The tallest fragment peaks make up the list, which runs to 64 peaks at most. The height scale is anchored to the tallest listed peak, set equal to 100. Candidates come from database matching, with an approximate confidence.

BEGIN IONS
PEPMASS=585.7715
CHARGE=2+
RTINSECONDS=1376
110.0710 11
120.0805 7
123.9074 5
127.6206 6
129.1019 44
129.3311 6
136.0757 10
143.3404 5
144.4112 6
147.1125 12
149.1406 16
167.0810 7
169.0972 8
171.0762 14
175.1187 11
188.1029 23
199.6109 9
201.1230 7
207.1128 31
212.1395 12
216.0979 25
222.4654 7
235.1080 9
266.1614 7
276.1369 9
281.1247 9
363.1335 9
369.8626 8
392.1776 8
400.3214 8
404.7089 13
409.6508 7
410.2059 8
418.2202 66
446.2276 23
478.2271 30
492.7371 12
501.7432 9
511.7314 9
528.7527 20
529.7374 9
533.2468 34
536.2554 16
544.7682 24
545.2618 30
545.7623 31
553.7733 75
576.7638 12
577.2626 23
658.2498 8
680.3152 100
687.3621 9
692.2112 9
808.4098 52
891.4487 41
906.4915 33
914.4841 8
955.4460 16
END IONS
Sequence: NTM[Oxidation]KFDGWR
How sure: confident
Runners-up: n/a
Mods: oxidation on M3
Error: -0.3 ppm
Intensity explained: 55%
Organism: Flavobacterium johnsoniae
Precursor neutral mass: 1169.528 Da
Order not shown by the fragments: G7-W8
Identified fragments: 680.3152 [y5], 553.7733 [p-64^2+], 418.2202 [y3], 808.4098 [y6], 891.4487 [y7-64], 533.2468 [y4], 478.2271 [y7^2+], 216.0979 [b2], 577.2626 [p-17^2+], 446.2276 [y7-64^2+], 188.1029 [a2], 528.7527 [y8^2+], 955.4460 [y7], 404.7089 [y6^2+], 576.7638 [p-18^2+], 175.1187 [y1], 276.1369 [internal M[Oxidation]K], 363.1335 [b3], 120.0805 [Imm-F]

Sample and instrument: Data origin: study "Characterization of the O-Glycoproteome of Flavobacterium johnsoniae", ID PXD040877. The sample is from Flavobacterium johnsoniae UW101. Recorded for this sample: strain: UW101; extract: SDS-PAGE gel bands, trypsin digest. Proteolytic enzyme: trypsin. Which instrument? Orbitrap Fusion Lumos.